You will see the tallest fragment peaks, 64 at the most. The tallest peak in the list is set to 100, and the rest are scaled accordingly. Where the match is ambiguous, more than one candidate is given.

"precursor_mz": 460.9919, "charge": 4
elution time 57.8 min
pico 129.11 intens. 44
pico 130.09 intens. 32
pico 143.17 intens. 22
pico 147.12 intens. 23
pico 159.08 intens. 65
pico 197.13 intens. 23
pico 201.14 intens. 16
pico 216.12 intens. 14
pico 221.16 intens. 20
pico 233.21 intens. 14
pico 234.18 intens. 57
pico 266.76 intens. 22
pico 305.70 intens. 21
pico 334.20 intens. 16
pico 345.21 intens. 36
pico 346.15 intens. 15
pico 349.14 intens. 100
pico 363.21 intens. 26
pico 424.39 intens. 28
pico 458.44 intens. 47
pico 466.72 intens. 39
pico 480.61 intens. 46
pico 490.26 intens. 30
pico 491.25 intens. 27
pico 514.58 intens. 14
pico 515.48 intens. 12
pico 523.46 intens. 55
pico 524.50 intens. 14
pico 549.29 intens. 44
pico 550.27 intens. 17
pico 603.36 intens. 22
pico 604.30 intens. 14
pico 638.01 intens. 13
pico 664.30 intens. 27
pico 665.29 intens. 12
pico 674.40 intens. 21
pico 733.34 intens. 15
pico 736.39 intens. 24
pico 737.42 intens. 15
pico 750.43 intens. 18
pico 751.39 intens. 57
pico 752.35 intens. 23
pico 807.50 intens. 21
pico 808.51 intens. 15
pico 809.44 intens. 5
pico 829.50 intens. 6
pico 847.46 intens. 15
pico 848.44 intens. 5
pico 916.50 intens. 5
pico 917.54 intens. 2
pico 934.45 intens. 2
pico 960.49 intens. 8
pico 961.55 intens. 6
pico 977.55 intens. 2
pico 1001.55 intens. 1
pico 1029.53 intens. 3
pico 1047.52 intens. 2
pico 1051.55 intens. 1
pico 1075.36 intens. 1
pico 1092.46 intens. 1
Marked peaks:
y1-H2O+ 129.11
y1+ 147.12
Imm-W 159.08
y2-H2O+ 216.12
y2+ 234.18
y3-H2O+ 345.21
y3+ 363.21
b4-H2O+ 490.26
y4+ 549.29
y4+ iso1 550.27
b5-H2O+ 603.36
b11-H2O++ 638.01
y5+ 664.30
y5+ iso1 665.29
y6-H2O+ 733.34
y6+ 751.39
y6+ iso1 752.35
y9+ 1092.46
Candidate: QIEHLKDLISDWESK [near certain, 99%]

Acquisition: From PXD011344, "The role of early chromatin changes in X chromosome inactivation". The sample originates from Mus musculus. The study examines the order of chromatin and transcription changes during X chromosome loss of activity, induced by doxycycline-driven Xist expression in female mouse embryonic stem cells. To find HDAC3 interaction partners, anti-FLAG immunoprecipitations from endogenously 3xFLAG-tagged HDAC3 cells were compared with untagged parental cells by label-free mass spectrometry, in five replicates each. Proteolytic enzyme: trypsin. MS instrument: Orbitrap Fusion | fragmentation: HCD. Fragments were measured at unit resolution, so match them within 0.5 m/z.